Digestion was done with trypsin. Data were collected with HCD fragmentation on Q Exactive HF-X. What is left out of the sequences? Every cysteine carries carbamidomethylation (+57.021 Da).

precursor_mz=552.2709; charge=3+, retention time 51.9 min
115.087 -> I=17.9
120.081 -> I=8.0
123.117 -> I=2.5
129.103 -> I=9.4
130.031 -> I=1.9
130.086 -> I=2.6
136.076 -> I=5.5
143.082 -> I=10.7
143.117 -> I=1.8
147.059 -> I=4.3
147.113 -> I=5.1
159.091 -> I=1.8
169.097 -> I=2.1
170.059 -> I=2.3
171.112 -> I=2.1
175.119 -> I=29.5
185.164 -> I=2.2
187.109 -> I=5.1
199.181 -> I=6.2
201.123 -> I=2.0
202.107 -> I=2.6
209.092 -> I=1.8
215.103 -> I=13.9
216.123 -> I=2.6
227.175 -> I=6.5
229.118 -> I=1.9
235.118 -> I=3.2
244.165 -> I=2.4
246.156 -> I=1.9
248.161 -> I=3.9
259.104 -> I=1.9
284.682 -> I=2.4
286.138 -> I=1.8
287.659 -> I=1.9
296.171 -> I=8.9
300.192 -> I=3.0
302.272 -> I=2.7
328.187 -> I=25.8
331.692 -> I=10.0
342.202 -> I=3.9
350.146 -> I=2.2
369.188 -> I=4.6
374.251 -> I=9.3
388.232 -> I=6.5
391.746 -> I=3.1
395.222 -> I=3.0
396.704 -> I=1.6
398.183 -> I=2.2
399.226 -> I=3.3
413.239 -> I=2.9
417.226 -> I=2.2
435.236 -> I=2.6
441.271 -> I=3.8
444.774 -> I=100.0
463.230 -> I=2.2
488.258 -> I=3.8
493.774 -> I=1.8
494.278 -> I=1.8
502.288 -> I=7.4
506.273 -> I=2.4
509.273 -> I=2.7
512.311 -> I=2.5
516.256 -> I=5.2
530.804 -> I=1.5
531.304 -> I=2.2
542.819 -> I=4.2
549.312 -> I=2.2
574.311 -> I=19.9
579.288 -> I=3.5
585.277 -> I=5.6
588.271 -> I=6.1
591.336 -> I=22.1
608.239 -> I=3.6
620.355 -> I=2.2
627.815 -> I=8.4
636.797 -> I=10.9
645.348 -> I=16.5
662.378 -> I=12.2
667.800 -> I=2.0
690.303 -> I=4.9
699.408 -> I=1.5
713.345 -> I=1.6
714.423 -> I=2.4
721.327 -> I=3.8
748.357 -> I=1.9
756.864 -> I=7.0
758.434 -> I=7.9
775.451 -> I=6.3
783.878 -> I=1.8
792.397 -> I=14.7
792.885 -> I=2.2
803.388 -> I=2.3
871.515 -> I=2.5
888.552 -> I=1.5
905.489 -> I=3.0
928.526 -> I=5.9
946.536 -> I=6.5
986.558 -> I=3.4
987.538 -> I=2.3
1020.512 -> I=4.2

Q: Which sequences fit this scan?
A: AASGNPHDIPWNFTK 99%

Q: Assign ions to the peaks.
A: 115.087 a2, 120.081 immonium F, 129.103 y1-H2O, 130.086 y1-NH3, 143.082 b2, 147.113 y1, 159.091 immonium W, 248.161 y2, 395.222 y3, 396.704 y6^2, 509.273 y4, 579.288 y9^2, 627.815 y10^2, 713.345 y12^2, 748.357 y13-NH3^2, 756.864 y13^2, 783.878 y14-NH3^2, 792.397 y6, 905.489 y7, 1020.512 y8

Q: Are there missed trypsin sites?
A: No missed sites.

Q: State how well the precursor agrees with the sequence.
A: The expected m/z is 552.2706, making the error +0.6 ppm.